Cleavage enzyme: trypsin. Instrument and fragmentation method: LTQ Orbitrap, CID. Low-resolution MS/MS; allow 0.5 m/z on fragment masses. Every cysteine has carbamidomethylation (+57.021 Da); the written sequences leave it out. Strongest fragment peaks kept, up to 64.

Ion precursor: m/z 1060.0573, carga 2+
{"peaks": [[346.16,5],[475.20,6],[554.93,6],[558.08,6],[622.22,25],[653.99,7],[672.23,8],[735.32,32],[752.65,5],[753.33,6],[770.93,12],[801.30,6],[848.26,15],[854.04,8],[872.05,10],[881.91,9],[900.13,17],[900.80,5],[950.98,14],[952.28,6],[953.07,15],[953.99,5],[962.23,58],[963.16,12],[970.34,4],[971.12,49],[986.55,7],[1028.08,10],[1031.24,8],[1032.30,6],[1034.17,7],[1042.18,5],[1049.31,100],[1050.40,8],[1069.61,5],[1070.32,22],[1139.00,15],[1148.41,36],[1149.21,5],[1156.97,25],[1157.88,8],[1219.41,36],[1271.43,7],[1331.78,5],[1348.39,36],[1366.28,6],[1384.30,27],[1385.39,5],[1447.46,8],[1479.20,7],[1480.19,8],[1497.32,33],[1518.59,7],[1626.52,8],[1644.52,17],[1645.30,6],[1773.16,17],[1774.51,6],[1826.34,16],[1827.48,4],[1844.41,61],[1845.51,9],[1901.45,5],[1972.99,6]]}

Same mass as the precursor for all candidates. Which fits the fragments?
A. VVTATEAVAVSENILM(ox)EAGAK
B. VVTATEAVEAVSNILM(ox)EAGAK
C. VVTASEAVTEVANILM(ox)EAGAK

B

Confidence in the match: almost certain, 99%
Identified fragments: y10 = 1049.31, y9 = 962.23, b10 = 971.12, y13 = 1348.39, y12 = 1219.41, y11 = 1148.41, b15 = 1497.32, y7 = 735.32, b14 = 1384.30, y6 = 622.22, b11 = 1070.32, b9 = 900.13, b16 = 1644.52, b10-H2O = 953.07, y8 = 848.26, b8 = 770.93, y9+i = 963.16, a9 = 872.05, b7 = 672.23, y10-H2O = 1031.24, b16-H2O = 1626.52, y10+i = 1050.40, y14 = 1447.46, b7-H2O = 653.99, y15 = 1518.59, b13 = 1271.43, b14-H2O = 1366.28, y5 = 475.20, b8-H2O = 753.33, b14+i = 1385.39, b10-H2O+i = 953.99, y4 = 346.16, b19 = 1901.45